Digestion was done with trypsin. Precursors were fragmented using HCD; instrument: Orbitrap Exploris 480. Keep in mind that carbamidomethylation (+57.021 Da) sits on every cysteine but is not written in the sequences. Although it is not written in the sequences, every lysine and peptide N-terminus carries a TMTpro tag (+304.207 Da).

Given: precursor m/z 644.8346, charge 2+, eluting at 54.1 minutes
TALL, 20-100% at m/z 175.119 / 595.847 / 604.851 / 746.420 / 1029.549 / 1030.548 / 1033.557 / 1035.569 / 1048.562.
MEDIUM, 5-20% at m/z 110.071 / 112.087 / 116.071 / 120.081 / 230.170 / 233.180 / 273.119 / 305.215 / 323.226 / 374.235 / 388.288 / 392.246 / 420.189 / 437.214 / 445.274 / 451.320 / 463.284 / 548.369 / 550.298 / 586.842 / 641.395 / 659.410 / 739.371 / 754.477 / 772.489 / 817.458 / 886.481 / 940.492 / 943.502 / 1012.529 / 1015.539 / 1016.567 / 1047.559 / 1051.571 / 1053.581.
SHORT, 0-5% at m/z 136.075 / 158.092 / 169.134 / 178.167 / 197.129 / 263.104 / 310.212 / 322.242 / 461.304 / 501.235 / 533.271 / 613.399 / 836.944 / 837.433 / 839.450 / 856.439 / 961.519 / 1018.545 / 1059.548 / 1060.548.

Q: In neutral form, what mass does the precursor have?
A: Result 1287.655 Da; calc: (m/z − 1.00728) × 2.

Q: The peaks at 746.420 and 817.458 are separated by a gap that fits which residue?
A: The difference is 71.038, which corresponds to alanine (A), residue mass 71.037.

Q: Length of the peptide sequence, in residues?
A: The peptide is 8 residues long.

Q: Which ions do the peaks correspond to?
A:
mz,ion
175.119,y1 +R
437.214,y3 +FD
550.298,y4 +I
746.420,y6 +PV
817.458,y7 +A
739.371,b4
158.092,y1-NH3
273.119,y2-NH3
420.189,y3-NH3
533.271,y4-NH3
445.274,b2-H3PO4
641.395,b4-H3PO4
754.477,b5-H3PO4
1016.567,b7-H3PO4
595.847,precursor-H3PO4(2+)
310.212,internal PVI
112.087,imm. R-NH3
120.081,imm. F
305.215,whole tag

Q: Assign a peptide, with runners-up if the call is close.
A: S[Phospho]APVIFDR (confident, 99%)

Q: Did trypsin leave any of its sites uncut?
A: No missed cleavages.

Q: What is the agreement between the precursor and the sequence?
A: Calculated m/z 644.8347 implies an error of -0.2 ppm.